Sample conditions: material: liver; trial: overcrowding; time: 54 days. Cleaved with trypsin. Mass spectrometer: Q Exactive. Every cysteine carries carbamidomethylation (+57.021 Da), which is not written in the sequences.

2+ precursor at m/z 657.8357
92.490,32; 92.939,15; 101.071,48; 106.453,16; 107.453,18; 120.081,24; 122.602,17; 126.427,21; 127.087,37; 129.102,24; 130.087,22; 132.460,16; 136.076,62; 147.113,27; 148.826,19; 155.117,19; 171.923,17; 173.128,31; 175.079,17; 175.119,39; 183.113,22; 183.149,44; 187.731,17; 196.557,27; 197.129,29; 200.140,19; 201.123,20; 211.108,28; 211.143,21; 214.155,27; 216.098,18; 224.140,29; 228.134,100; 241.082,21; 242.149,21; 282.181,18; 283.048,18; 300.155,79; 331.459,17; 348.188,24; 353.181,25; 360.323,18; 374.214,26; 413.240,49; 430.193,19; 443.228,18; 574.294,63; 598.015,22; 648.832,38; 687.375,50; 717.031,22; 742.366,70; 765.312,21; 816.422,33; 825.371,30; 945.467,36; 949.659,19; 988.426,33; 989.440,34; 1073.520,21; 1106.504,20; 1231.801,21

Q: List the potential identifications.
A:
* QLQEEIAEAQR: 99%

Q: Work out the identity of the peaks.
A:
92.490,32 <?>; 92.939,15 <?>; 101.071,48 <a(1)>; 106.453,16 <?>; 107.453,18 <?>; 120.081,24 <?>; 122.602,17 <?>; 126.427,21 <?>; 127.087,37 <?>; 129.102,24 <?>; 130.087,22 <?>; 132.460,16 <?>; 136.076,62 <?>; 147.113,27 <?>; 148.826,19 <?>; 155.117,19 <?>; 171.923,17 <?>; 173.128,31 <?>; 175.079,17 <?>; 175.119,39 <y(1)>; 183.113,22 <?>; 183.149,44 <?>; 187.731,17 <?>; 196.557,27 <?>; 197.129,29 <?>; 200.140,19 <?>; 201.123,20 <?>; 211.108,28 <?>; 211.143,21 <?>; 214.155,27 <a(2)>; 216.098,18 <?>; 224.140,29 <b(2)-H2O>; 228.134,100 <?>; 241.082,21 <?>; 242.149,21 <b(2)>; 282.181,18 <?>; 283.048,18 <?>; 300.155,79 <?>; 331.459,17 <?>; 348.188,24 <?>; 353.181,25 <b(3)-NH3>; 360.323,18 <?>; 374.214,26 <y(3)>; 413.240,49 <?>; 430.193,19 <?>; 443.228,18 <?>; 574.294,63 <y(5)>; 598.015,22 <?>; 648.832,38 <p-H2O^2>; 687.375,50 <y(6)>; 717.031,22 <?>; 742.366,70 <?>; 765.312,21 <?>; 816.422,33 <y(7)>; 825.371,30 <?>; 945.467,36 <y(8)>; 949.659,19 <?>; 988.426,33 <?>; 989.440,34 <?>; 1073.520,21 <y(9)>; 1106.504,20 <?>; 1231.801,21 <?>

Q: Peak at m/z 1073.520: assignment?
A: For m/z 1073.520, the assignment is y(9): the last 9 residues (QEEIAEAQR), charge 1+.

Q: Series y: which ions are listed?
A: y1, y3, y5, y6, y7, y8 and y9.

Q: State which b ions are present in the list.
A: b2.

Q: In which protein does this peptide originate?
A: Protein BCCIP homolog (BCCIP, A0A671Y4L9), residues 207 to 217.